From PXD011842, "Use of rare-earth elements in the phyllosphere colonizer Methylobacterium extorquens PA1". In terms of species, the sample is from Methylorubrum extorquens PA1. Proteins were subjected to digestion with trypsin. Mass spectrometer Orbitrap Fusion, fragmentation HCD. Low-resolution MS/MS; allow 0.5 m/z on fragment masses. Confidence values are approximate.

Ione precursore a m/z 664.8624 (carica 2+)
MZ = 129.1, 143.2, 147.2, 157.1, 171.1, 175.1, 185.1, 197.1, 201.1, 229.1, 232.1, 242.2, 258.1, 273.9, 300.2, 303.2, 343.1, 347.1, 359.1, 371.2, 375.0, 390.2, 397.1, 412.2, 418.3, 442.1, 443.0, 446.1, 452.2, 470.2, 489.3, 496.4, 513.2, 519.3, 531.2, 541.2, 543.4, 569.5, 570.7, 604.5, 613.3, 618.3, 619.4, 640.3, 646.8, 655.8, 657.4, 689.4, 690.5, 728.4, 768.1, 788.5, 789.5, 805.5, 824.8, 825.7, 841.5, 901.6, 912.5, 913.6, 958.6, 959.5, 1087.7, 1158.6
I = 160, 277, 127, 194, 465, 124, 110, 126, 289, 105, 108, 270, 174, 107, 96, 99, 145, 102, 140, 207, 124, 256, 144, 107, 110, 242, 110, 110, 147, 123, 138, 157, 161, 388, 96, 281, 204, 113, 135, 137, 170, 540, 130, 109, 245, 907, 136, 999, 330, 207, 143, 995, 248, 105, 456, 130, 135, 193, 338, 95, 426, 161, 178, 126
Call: VAAEGLVAVESAGR
Reliability: very high, 99%
Chemical formula: C56H97N17O20; Precursor error: +0.5 ppm; Intensity explained: 56%; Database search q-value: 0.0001; Source protein: Elongation factor Ts (tsf, A9W4G4); Protein positions: 56-69; Protein's organism: Methylorubrum extorquens; Precursor neutral mass: 1327.710 Da
Ion assignments: 143.2 (a2) | 157.1 (y1-H2O) | 171.1 (b2) | 175.1 (y1) | 232.1 (y2) | 242.2 (b3) | 303.2 (y3) | 371.2 (b4) | 390.2 (y4) | 519.3 (y5) | 541.2 (b6) | 618.3 (y6) | 619.4 (y6 isotope) | 640.3 (b7) | 655.8 (precursor-H2O^2+) | 689.4 (y7) | 690.5 (y7 isotope) | 788.5 (y8) | 789.5 (y8 isotope) | 901.6 (y9) | 958.6 (y10) | 959.5 (y10 isotope) | 1087.7 (y11) | 1158.6 (y12)